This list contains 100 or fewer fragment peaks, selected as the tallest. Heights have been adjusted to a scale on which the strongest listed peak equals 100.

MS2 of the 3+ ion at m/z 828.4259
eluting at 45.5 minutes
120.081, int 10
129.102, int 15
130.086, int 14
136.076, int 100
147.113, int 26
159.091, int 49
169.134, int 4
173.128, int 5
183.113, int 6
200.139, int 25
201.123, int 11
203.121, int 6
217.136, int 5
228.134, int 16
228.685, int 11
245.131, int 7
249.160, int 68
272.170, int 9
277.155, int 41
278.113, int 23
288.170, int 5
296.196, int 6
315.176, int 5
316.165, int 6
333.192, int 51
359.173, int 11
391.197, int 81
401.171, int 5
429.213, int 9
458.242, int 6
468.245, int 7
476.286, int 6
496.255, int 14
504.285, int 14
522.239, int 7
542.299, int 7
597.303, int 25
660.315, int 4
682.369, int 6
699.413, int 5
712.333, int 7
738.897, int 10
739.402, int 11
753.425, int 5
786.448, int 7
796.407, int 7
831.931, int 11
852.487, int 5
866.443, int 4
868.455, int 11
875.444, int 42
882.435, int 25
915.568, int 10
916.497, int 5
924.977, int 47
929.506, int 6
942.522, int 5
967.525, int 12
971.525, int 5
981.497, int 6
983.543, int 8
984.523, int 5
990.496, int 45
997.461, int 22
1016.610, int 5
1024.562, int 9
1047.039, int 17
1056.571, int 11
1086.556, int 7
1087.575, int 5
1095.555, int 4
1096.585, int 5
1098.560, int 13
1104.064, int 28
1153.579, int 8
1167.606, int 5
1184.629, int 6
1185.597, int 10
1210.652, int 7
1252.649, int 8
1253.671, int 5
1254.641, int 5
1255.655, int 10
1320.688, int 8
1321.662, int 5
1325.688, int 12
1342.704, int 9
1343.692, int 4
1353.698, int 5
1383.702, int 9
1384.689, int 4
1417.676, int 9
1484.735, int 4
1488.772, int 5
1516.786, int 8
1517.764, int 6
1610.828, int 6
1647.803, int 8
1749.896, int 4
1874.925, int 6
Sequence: IYNLMVSADRPLIN[+0.9840]GIDTYWK
ID confidence: 99%
Not ruled out: none close
Modified residues: deamidation on N14
Mass error: -0.3 ppm
Matched intensity: 69%
Backbone bonds with an ion: 17 of 20
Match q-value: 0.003
Fragment annotation:
m/z 129.102: y1-H2O
m/z 130.086: y1-NH3
m/z 136.076: imm(Y)
m/z 147.113: y1
m/z 159.091: imm(W)
m/z 200.139: internal NL-CO
m/z 217.136: internal LM-CO
m/z 228.134: internal NL
m/z 245.131: internal LM
m/z 249.160: a2
m/z 277.155: b2
m/z 278.113: internal YN
m/z 316.165: y2-NH3
m/z 333.192: y2
m/z 359.173: internal NLM
m/z 391.197: b3
m/z 458.242: internal NLMV
m/z 476.286: a4
m/z 496.255: y3
m/z 504.285: b4
m/z 522.239: internal YNLM
m/z 597.303: y4
m/z 712.333: y5
m/z 738.897: y12++
m/z 739.402: y12++ M+1
m/z 796.407: y13++
m/z 831.931: y14++
m/z 866.443: y15-H2O++
m/z 875.444: y15++
m/z 882.435: y7
m/z 924.977: y16++
m/z 981.497: y17-H2O++
m/z 990.496: y17++
m/z 997.461: y8
m/z 1047.039: y18++
m/z 1095.555: y19-NH3++
m/z 1104.064: y19++
m/z 1185.597: y20++
m/z 1320.688: y11
m/z 1749.896: y15

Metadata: Protease: trypsin. Tandem mass spectra were obtained on Q Exactive HF by means of HCD fragmentation.